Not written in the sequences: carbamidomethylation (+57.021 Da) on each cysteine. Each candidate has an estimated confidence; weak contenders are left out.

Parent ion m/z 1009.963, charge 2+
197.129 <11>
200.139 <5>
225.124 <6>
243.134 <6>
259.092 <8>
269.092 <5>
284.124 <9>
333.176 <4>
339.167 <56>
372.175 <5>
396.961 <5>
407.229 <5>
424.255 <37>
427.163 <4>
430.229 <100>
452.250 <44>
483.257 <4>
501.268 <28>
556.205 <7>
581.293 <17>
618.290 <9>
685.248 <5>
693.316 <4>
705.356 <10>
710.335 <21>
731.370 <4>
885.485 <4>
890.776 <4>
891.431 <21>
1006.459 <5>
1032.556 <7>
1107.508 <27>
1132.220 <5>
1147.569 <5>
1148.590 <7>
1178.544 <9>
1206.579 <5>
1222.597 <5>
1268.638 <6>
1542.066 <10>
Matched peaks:
m/z 197.13: a2
m/z 225.12: b2
m/z 243.13: int IE
m/z 259.09: int EE
m/z 284.12: int PGE
m/z 333.18: y3
m/z 339.17: b3
m/z 372.18: int IEE
m/z 424.26: a4
m/z 430.23: y4
m/z 452.25: b4
m/z 483.26: y5-H2O
m/z 501.27: y5
m/z 581.29: b5
m/z 705.36: y7
m/z 710.34: b6
m/z 891.43: y8
m/z 1006.46: y9
m/z 1107.51: y10
m/z 1178.54: y11
Possible sequences:
#1 (pyro)-QINIEEMATDWGFAPGEK [very strong]
PTMs: cyclisation to pyroglutamate on the N-terminus | Elemental formula: C90H131N21O30S | Share of listed intensity explained: 80% | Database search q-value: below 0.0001 | Observed mass: 2017.911 Da

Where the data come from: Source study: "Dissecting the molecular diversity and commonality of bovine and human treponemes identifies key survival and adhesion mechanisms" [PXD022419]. The peptides result from digestion with trypsin. Analysis was carried out on Q Exactive.